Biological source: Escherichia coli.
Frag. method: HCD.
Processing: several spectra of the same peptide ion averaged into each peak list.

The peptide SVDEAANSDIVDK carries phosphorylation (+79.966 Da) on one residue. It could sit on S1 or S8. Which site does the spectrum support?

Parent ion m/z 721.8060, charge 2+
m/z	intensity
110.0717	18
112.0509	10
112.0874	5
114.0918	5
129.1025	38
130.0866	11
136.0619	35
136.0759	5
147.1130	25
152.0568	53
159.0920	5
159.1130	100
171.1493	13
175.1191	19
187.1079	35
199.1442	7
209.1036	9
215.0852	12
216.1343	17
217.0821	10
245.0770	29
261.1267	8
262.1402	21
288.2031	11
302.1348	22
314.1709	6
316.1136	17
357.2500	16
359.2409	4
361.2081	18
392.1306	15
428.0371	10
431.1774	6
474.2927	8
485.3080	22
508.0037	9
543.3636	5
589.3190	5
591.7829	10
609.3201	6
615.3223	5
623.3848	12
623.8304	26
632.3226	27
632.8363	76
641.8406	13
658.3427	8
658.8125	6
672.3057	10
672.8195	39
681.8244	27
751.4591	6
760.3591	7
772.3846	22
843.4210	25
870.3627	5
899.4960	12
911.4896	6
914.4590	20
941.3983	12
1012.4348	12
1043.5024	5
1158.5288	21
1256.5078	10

Placement on S8 fits b2 at 187.1079, b3 at 302.1348 and y8 at 941.3983; placement on S1 does not. Site = S8; peptide = SVDEAANS(+79.97)DIVDK.

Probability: 99%
Assignments: 147.11 y1 +K | 262.14 y2 +D | 361.21 y3 +V | 474.29 y4 +I | 589.32 y5 +D | 870.36 y7 +NS(+79.97) | 941.40 y8 +A | 1012.43 y9 +A | 1256.51 y11 +DE | 187.11 b2 +SV | 302.13 b3 +D | 431.18 b4 +E | 129.10 y1-H2O | 130.09 y1-NH3 | 658.34 y6-H3PO4 | 772.38 y7-H3PO4 | 843.42 y8-H3PO4 | 914.46 y9-H3PO4 | 1043.50 y10-H3PO4 | 1158.53 y11-H3PO4 | 159.11 a2 | 672.82 precursor-H3PO4^2+ | 316.11 int. DEA